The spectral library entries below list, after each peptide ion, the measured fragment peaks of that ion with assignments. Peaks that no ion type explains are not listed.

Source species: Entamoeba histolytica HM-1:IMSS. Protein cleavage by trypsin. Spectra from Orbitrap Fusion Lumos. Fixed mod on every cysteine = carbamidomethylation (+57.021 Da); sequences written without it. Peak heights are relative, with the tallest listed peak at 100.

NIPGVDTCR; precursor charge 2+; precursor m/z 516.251
127.086, 3 = internal-PG-CO
155.081, 16 = internal-PG
175.119, 6 = y1
200.139, 82 = a2
228.134, 11 = b2
254.150, 4 = internal-PGV
318.123, 1 = y2-NH3
369.177, 5 = internal-PGVD
393.682, 2 = y7-H2O^2+
402.687, 62 = y7^2+
436.197, 18 = y3
551.224, 17 = y4
650.292, 11 = y5
707.313, 45 = y6
786.352, 1 = y7-H2O
787.342, 5 = y7-NH3
804.365, 100 = y7
Match probability: 99%

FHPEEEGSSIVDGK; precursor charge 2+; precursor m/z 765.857
204.134, 14 = y2
257.140, 27 = a2
285.135, 100 = b2
319.161, 9 = y3
356.146, 5 = internal-PEE
418.231, 4 = y4
448.184, 4 = b8-H2O^2+
485.189, 6 = internal-PEEE
531.313, 3 = y5
618.345, 4 = y6
623.793, 14 = y12^2+
629.244, 3 = internal-PEEEGS
683.318, 4 = y13-H2O^2+
692.323, 5 = y13^2+
762.400, 8 = y8
891.443, 4 = y9
1020.481, 5 = y10
1149.528, 3 = y11
1228.570, 6 = y12-H2O
1229.574, 7 = y12-H2O iso1
1246.578, 76 = y12
Match probability: 99%

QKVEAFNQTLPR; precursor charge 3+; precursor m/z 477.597
175.119, 64 = y1
239.150, 19 = b2-H2O
240.135, 22 = b2-NH3
255.145, 42 = y2-NH3
272.172, 96 = y2
298.679, 14 = y5-H2O^2+
339.203, 14 = b3-NH3
385.256, 57 = y3
486.304, 100 = y4
538.300, 18 = b5-H2O
539.281, 26 = b5-NH3
556.308, 47 = b5
597.336, 23 = y5-NH3
614.364, 47 = y5
685.366, 14 = b6-H2O
686.358, 13 = b6-NH3
711.379, 14 = y6-NH3
728.406, 25 = y6
Match probability: 99%